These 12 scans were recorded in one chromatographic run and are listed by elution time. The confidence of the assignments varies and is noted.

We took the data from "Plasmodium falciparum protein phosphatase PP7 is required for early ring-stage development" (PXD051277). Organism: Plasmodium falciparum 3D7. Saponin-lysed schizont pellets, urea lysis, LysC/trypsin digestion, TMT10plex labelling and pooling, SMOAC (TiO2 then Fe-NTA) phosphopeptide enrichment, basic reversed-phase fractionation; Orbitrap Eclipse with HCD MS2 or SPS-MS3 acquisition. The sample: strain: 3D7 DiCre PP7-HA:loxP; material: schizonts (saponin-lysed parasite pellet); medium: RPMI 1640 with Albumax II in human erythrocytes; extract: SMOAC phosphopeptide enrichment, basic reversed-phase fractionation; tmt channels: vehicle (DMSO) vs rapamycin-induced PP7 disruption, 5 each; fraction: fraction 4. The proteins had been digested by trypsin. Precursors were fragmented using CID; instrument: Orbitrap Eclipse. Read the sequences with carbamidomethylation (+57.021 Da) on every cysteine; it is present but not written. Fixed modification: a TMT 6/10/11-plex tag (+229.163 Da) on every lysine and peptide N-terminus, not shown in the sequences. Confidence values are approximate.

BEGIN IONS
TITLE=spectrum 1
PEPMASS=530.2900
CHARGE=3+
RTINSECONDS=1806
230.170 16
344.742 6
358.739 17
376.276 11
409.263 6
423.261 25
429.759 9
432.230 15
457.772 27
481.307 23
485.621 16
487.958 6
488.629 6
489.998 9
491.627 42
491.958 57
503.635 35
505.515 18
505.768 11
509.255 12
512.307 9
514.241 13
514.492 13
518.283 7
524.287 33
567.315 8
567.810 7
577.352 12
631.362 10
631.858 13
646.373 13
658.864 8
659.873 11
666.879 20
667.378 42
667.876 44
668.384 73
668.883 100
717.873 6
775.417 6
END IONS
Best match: KEES[+79.9663]NSK (good)
Error: +0.2 ppm
Observed mass: 1587.848 Da
Fragment annotation: 230.170 -> tag ion; 358.739 -> b2^2+; 376.276 -> y1; 423.261 -> b3^2+; 457.772 -> b4-H3PO4^2+; 524.287 -> prec-H2O^3+; 577.352 -> y3; 646.373 -> y4-H3PO4; 775.417 -> y5-H3PO4

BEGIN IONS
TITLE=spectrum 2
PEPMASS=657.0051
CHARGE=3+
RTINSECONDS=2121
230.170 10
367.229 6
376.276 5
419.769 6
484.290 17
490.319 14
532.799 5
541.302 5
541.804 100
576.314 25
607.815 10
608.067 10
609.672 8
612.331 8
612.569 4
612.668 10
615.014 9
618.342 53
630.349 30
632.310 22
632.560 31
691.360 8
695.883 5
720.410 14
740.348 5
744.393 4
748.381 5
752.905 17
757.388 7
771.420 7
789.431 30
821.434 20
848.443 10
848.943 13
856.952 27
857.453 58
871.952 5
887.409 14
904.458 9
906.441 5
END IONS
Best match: HNKEDS[+79.9663]TENK (firm)
Error: +0.6 ppm
Observed mass: 1967.993 Da
Fragment annotation: 230.170 -> tag ion; 367.229 -> b1; 376.276 -> y1; 419.769 -> b3^2+; 484.290 -> b4^2+; 490.319 -> y2; 532.799 -> b5-H2O^2+; 541.804 -> b5^2+; 576.314 -> b6-H3PO4^2+; 691.360 -> b8-H3PO4^2+; 695.883 -> y8-H3PO4^2+; 720.410 -> y4; 740.348 -> b8^2+; 748.381 -> b9-H3PO4^2+; 752.905 -> y9-H3PO4^2+; 789.431 -> y5-H3PO4; 887.409 -> y5; 904.458 -> y6-H3PO4

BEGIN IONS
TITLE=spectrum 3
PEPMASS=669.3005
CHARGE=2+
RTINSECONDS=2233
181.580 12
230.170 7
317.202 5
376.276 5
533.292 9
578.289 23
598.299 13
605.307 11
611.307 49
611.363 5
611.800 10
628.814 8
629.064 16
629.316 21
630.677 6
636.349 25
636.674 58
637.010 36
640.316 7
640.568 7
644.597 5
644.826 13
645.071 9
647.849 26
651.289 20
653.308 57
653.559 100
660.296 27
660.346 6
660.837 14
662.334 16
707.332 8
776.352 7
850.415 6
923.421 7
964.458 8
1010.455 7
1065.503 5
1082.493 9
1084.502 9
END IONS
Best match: SFS[+79.9663]ESTNTR (firm)
Error: +0.1 ppm
Observed mass: 1336.586 Da
Fragment annotation: 230.170 -> tag ion; 317.202 -> b1; 533.292 -> b3-H3PO4; 578.289 -> y5; 660.296 -> prec-H2O^2+; 662.334 -> b4-H3PO4; 707.332 -> y6; 776.352 -> y7-H3PO4; 850.415 -> b6-H3PO4; 923.421 -> y8-H3PO4; 964.458 -> b7-H3PO4; 1065.503 -> b8-H3PO4

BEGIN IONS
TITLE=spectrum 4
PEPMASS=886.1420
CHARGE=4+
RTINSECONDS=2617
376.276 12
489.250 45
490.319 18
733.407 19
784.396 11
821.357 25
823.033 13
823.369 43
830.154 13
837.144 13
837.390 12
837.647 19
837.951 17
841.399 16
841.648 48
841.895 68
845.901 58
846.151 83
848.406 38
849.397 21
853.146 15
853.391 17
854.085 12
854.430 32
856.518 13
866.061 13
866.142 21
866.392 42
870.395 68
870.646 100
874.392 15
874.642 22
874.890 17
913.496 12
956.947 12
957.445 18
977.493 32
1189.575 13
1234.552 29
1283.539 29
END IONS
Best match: M[+15.9949]VEQDAGNVHSNNRDQNS[+79.9663]NEPM[+15.9949]NENK (fair) or M[+15.9949]VEQDAGNVHS[+79.9663]NNRDQNSNEPM[+15.9949]NENK (speculative)
The peaks do not settle the modification site.
Observed mass: 3540.539 Da
Fragment annotation, assuming the first: 376.276 -> y1; 489.250 -> y6^2+; 490.319 -> y2; 733.407 -> y4; 848.406 -> b5; 913.496 -> y6-CH4SO; 956.947 -> b15^2+; 957.445 -> b15^2+ 13C; 977.493 -> y6; 1189.575 -> b9

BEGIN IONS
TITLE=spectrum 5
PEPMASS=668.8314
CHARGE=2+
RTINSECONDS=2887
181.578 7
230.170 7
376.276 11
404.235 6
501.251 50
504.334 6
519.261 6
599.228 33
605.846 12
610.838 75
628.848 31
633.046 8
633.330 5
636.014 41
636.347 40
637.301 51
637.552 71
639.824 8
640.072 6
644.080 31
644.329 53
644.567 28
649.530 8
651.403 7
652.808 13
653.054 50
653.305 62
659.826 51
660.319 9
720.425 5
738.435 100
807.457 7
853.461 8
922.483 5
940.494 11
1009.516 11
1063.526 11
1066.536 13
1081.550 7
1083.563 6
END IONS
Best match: S[+79.9663]SENAYK (good) or SS[+79.9663]ENAYK (speculative)
The peaks do not settle the modification site.
Error: +0.4 ppm
Observed mass: 1335.648 Da
Fragment annotation, assuming the first: 230.170 -> tag ion; 376.276 -> y1; 659.826 -> prec-H2O^2+; 660.319 -> prec-NH3^2+; 853.461 -> y5; 922.483 -> y6-H2O; 940.494 -> y6

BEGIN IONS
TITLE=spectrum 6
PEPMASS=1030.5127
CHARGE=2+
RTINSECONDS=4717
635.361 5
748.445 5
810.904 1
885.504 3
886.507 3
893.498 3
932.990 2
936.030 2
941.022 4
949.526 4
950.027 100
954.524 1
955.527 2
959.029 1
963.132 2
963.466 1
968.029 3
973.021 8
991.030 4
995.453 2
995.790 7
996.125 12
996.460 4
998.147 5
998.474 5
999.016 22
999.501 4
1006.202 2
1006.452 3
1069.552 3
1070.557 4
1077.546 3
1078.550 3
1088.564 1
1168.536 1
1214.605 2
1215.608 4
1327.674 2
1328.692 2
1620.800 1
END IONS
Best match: IYELHS[+79.9663]DEQLM[+15.9949]K (good)
Error: +0.3 ppm
Observed mass: 2059.011 Da
Fragment annotation: 635.361 -> b3; 748.445 -> b4; 885.504 -> b5; 886.507 -> b5 13C; 893.498 -> y5; 954.524 -> b6-H3PO4; 1069.552 -> b7-H3PO4; 1070.557 -> b7-H3PO4 13C; 1077.546 -> y7-H3PO4; 1078.550 -> y7-H3PO4 13C; 1214.605 -> y8-H3PO4; 1327.674 -> y9-H3PO4

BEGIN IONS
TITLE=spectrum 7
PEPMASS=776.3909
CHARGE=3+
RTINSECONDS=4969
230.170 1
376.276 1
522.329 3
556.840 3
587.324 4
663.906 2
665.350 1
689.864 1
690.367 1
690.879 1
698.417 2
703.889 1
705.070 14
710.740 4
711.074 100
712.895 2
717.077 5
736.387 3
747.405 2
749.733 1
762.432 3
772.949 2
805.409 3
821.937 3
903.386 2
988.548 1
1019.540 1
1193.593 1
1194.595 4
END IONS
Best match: IEDKVS[+79.9663]TIS[+79.9663]ACEK (firm)
Error: +0.3 ppm
Observed mass: 2326.151 Da
Fragment annotation: 230.170 -> tag ion; 376.276 -> y1; 522.329 -> b5^2+; 556.840 -> b6-H3PO4^2+; 587.324 -> b3; 663.906 -> b8-H3PO4^2+; 665.350 -> y3; 703.889 -> b8-H2O^2+; 712.895 -> b8^2+; 736.387 -> y4; 747.405 -> b9-H3PO4^2+; 805.409 -> y5-H3PO4; 821.937 -> y10-H3PO4^2+; 903.386 -> y5; 1019.540 -> y7-H3PO4

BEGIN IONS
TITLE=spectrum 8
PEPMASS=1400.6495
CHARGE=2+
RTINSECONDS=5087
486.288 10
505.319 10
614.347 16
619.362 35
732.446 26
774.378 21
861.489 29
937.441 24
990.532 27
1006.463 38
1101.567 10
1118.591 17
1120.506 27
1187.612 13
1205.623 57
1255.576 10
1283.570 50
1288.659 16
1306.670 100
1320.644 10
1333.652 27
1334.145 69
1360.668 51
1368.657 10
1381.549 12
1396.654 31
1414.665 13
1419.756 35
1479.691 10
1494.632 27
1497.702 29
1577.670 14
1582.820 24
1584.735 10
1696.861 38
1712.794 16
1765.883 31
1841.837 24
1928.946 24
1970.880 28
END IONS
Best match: QQQCYS[+79.9663]NYITSQEEINEK (firm)
Error: +0.6 ppm
Observed mass: 2799.284 Da
Fragment annotation: 486.288 -> b2; 505.319 -> y2; 614.347 -> b3; 619.362 -> y3; 732.446 -> y4; 774.378 -> b4; 861.489 -> y5; 937.441 -> b5; 990.532 -> y6; 1006.463 -> b6-H3PO4; 1101.567 -> y7-NH3; 1118.591 -> y7; 1120.506 -> b7-H3PO4; 1187.612 -> y8-H2O; 1205.623 -> y8; 1283.570 -> b8-H3PO4; 1288.659 -> y9-H2O; 1306.670 -> y9; 1381.549 -> b8; 1396.654 -> b9-H3PO4; 1419.756 -> y10; 1494.632 -> b9; 1497.702 -> b10-H3PO4; 1577.670 -> b10-H2O; 1582.820 -> y11; 1584.735 -> b11-H3PO4; 1696.861 -> y12; 1712.794 -> b12-H3PO4; 1765.883 -> y13-H3PO4; 1841.837 -> b13-H3PO4; 1928.946 -> y14-H3PO4; 1970.880 -> b14-H3PO4

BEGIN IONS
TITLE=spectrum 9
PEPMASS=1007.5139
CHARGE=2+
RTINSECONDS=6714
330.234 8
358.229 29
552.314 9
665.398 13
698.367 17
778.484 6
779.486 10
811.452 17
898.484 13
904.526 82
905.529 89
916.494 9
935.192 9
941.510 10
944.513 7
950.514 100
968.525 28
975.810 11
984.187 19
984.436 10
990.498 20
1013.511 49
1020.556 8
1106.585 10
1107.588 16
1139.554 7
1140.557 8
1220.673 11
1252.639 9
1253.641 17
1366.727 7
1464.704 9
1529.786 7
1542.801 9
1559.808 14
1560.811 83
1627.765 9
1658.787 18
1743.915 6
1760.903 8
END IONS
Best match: QPNEISNGS[+79.9663]ILYTLR (firm)
Error: -0.1 ppm
Observed mass: 2013.013 Da
Fragment annotation: 330.234 -> a1; 358.229 -> b1; 552.314 -> y4; 665.398 -> y5; 698.367 -> b4; 778.484 -> y6; 811.452 -> b5; 898.484 -> b6; 904.526 -> y8-H3PO4; 905.529 -> y8-H3PO4 13C

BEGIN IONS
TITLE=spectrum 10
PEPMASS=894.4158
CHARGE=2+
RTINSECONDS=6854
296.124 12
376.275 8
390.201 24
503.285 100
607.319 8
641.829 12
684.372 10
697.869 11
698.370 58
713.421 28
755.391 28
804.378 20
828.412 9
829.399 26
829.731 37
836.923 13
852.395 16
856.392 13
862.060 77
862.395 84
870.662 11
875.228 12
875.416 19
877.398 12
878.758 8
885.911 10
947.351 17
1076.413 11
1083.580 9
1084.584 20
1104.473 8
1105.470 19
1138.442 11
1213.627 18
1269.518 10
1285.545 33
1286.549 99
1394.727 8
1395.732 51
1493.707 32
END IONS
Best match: CIPLQNQES[+79.9663]INY (good)
Error: +0.4 ppm
Observed mass: 1786.817 Da
Fragment annotation: 296.124 -> y2; 390.201 -> b1; 503.285 -> b2; 713.421 -> b4; 947.351 -> y7; 1083.580 -> b7; 1285.545 -> y10; 1394.727 -> b10-H3PO4

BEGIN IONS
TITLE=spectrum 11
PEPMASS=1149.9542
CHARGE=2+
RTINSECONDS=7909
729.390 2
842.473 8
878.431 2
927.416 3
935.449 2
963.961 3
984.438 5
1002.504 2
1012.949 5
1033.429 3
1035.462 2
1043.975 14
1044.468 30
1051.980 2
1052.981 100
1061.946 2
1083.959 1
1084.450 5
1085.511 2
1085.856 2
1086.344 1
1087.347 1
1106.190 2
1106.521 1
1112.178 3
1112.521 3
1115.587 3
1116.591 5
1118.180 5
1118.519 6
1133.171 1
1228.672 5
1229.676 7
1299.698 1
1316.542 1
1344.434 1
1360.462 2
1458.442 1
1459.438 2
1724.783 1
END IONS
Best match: THNFICIIS[+79.9663]S[+79.9663]EEENGC (good)
Error: +0.0 ppm
Observed mass: 2297.894 Da
Fragment annotation: 729.390 -> b4; 842.473 -> b5; 1002.504 -> b6; 1086.344 -> y9-H3PO4; 1087.347 -> y9-H3PO4 13C; 1115.587 -> b7; 1228.672 -> b8

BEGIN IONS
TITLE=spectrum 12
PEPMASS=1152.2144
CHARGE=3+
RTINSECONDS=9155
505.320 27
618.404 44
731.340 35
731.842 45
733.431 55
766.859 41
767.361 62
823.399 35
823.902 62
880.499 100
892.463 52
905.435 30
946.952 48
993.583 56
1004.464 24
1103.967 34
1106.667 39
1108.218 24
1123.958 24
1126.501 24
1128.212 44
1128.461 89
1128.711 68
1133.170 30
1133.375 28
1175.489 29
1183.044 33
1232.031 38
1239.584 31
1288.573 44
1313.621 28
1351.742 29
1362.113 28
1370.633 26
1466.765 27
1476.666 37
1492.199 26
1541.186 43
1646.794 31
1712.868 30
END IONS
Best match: DGVYLDHETSDALYT[+79.9663]DEDLLFDLEK (fair) or DGVYLDHETSDALY[+79.9663]TDEDLLFDLEK (speculative)
The peaks do not settle the modification site.
Observed mass: 3453.621 Da
Fragment annotation, assuming the first: 505.320 -> y2; 618.404 -> y3; 731.340 -> b11^2+; 731.842 -> b11^2+ 13C; 733.431 -> y4; 766.859 -> b12^2+; 767.361 -> b12^2+ 13C; 823.399 -> b13^2+; 823.902 -> b13^2+ 13C; 880.499 -> y5; 892.463 -> b6; 993.583 -> y6; 1106.667 -> y7; 1646.794 -> y11